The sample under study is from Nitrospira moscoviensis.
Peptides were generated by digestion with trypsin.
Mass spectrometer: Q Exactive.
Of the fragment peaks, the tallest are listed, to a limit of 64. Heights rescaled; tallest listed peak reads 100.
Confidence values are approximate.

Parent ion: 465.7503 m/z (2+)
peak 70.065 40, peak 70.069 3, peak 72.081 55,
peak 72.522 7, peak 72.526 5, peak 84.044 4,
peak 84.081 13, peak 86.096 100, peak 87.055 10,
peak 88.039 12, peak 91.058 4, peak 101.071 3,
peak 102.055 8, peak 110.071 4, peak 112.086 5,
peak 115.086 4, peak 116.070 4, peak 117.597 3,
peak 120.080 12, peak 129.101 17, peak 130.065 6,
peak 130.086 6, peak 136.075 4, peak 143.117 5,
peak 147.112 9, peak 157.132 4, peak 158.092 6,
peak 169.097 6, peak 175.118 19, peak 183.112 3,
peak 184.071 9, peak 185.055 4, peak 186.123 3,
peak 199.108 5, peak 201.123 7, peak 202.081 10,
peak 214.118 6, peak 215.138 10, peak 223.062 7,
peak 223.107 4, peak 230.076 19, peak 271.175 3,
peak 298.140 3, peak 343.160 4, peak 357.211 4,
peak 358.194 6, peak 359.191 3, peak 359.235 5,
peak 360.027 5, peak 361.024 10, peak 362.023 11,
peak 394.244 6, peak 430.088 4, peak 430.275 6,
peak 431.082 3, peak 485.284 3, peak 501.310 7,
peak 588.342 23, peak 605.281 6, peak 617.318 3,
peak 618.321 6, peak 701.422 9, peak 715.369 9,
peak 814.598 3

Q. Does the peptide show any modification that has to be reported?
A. No modifications to list.

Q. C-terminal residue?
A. That is arginine (R).

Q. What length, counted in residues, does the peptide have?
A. The peptide is 9 residues long.

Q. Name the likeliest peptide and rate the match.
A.
- NDLSAAAIR (0.99)

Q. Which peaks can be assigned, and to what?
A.
86.10  imm L/I
87.06  a1
88.04  imm D
112.09  imm R-NH3
158.09  y1-NH3
175.12  y1
202.08  a2
214.12  AAA internal
230.08  b2
271.18  y2-NH3
343.16  b3
359.24  y3
430.28  y4
501.31  y5
588.34  y6
701.42  y7